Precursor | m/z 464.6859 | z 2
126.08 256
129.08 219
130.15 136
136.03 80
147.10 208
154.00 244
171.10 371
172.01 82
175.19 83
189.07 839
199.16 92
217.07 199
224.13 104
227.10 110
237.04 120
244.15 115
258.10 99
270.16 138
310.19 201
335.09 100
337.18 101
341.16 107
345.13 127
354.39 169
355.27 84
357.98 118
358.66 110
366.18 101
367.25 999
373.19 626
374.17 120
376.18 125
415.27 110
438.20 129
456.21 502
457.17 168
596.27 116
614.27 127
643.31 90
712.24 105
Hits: unassigned
Measured neutral mass: 927.357 Da

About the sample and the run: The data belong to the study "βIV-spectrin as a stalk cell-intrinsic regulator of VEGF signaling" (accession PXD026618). Sample: Mus musculus. Which instrument? Orbitrap Fusion Lumos. The fragment scans are low resolution (about ±0.5 m/z).